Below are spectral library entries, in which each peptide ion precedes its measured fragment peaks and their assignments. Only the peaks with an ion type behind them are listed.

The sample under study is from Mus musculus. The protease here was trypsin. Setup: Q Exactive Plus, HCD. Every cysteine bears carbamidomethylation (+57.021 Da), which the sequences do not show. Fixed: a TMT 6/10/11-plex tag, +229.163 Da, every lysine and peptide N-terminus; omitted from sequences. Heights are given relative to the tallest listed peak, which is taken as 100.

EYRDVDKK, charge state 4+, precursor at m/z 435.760
112.087	6	immonium R-NH3
136.075	12	immonium Y
230.170	100	tag ion
245.180	23	y2(3+)
331.217	12	a1
339.692	5	b3(2+)
359.212	29	b1
367.269	21	y2(2+)
376.275	18	y1
397.205	10	b4(2+)
424.783	19	y3(2+)
461.277	26	y7(3+)
474.317	14	y4(2+)
504.252	13	b6(2+)
522.275	6	b2
531.830	11	y5(2+)
572.359	10	int VDK
776.375	7	b4-NH3
Match probability: 99%

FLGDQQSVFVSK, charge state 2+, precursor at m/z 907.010
101.071	3	immonium Q
120.080	9	immonium F
230.169	100	tag ion
244.091	2	int DQ
334.174	2	int SVF
349.242	18	a1
376.274	26	y1
377.237	39	b1
462.326	4	a2
463.305	35	y2
490.320	17	b2
547.341	8	b3
562.374	16	y3
662.368	46	b4
709.440	23	y4
790.426	10	b5
808.507	6	y5
890.484	3	a6
895.540	9	y6
898.008	3	precursor-H2O(2+)
898.504	7	precursor-NH3(2+)
918.483	10	b6
977.514	2	a7
987.508	4	b7-H2O
1005.513	10	b7
1023.598	3	y7
1076.587	4	a8
1086.571	5	b8-H2O
1104.583	9	b8
1134.631	4	y8-NH3
1151.657	10	y8
1251.653	8	b9
1323.708	8	y10
1350.718	5	b10
1436.787	5	y11
1437.779	5	y11 isotope
Match probability: 99%